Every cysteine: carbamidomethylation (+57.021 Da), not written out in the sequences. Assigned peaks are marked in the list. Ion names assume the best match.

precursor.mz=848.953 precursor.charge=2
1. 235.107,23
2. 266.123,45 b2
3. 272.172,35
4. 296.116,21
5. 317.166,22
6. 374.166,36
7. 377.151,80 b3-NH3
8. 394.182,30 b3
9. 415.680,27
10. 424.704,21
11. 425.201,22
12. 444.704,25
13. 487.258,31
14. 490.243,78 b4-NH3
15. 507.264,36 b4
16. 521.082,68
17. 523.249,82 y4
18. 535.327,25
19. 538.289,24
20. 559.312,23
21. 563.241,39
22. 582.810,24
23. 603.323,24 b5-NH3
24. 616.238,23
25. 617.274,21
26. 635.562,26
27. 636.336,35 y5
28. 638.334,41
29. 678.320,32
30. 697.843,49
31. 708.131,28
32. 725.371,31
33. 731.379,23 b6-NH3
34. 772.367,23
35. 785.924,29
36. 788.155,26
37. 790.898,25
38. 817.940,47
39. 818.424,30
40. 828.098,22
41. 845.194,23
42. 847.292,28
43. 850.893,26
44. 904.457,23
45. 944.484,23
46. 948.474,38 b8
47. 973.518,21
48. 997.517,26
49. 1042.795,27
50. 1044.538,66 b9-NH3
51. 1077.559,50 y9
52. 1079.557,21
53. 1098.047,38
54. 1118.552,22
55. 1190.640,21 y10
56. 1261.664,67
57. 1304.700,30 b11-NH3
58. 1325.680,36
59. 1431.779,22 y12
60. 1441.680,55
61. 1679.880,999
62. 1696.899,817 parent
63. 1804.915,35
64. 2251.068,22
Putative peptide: QHQLIQEALIFDNK (near certain, 99%)
Formula: C76H121N21O23
Monoisotopic mass: 1695.8944 Da
Backbone bonds with an ion: 7 of 13
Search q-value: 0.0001
Protein: Alpha-actinin-4 (Actn4, P57780)
Protein positions: 711-724
Observed mass: 1695.891 Da
Termini: one end was not made by the enzyme

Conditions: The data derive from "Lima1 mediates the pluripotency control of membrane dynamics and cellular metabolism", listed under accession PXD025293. The biological source of the sample is Mus musculus. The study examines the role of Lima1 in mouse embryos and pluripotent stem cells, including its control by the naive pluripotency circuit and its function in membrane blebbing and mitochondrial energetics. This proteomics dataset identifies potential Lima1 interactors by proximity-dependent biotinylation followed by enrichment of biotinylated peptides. Proximity-biotinylated lysates (1 mg) digested with LysC/trypsin; biotinylated peptides enriched with anti-biotin antibody beads; C18 Stage tips; nanoElute C18 90 min gradient; timsTOF Pro positive mode PASEF. The sample: treatment: proximity-dependent biotinylation of Lima1 interactors; extract: anti-biotin antibody enrichment of biotinylated peptides. Protease used: trypsin. Instrument used: timsTOF Pro. Multiply charged fragments may be listed at their singly charged m/z, since the data were charge-deconvoluted.